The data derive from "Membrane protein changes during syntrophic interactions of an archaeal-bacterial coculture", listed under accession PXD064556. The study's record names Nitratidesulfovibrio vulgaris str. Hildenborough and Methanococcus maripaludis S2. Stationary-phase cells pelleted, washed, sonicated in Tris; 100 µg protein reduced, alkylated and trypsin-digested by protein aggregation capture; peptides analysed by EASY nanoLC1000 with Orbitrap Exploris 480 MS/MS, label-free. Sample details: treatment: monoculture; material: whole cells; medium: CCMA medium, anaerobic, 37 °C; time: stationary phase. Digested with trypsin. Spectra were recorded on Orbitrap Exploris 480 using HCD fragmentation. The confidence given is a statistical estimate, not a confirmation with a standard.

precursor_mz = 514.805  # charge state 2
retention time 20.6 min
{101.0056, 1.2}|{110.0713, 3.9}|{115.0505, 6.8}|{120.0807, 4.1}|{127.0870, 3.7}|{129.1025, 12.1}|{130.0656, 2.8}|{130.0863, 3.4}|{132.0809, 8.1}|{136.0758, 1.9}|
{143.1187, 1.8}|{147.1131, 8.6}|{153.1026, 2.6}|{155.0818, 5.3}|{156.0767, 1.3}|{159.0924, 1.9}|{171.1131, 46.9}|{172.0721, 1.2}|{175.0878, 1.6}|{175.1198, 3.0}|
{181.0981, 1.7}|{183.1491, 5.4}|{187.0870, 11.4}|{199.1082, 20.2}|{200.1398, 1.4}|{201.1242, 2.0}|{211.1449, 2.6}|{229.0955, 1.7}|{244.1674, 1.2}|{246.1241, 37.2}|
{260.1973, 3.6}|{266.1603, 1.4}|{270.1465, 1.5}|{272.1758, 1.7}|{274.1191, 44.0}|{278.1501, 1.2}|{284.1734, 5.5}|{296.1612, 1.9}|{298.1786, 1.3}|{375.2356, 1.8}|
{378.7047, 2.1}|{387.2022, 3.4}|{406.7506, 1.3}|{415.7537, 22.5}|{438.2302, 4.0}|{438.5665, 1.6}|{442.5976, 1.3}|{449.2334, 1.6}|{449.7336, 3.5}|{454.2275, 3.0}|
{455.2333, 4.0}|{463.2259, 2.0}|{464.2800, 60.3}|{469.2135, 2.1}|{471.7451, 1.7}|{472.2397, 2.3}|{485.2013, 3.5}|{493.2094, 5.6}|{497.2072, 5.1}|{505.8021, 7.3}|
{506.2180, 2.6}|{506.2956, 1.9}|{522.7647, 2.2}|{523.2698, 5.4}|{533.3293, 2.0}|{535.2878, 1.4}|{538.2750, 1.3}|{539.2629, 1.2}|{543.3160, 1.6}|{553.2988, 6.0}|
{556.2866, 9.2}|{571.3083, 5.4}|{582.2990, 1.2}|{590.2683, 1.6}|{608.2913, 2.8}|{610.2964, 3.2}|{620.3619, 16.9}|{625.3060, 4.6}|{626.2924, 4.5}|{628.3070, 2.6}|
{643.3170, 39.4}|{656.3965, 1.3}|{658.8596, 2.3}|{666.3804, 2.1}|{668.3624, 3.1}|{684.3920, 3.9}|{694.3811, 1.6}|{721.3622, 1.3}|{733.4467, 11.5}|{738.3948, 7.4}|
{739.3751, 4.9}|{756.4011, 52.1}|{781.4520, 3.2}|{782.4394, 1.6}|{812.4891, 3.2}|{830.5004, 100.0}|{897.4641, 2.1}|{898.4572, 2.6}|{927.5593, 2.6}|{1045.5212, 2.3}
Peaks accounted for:
y1	147.11
y2	260.20
y5	533.33
y6	620.36
y7	733.45
y8	830.50
y8++	415.75
y9	927.56
y9++	464.28
b2	199.11
b3	296.16
y1-H2O	129.10
y1-NH3	130.09
y8-H2O	812.49
y8-H2O++	406.75
b2-H2O	181.10
b3-H2O	278.15
a2	171.11
precursor-H2O++	505.80
precursor-NH3++	506.30
internal PL-CO	183.15
internal LS	201.12
internal PL	211.14
internal PLS	298.18
internal PLSSS	472.24
internal PLSSSV	571.31
Best hit: TPPLSSSVLK [0.99]
Molecular formula: C46H81N11O15
Monoisotopic mass: 1027.5914 Da
Backbone bonds with an ion: 7 of 9
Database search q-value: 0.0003
Source protein: Branched-chain-amino-acid aminotransferase (ilvE, Q6M0Y6)
Precursor neutral mass: 1027.595 Da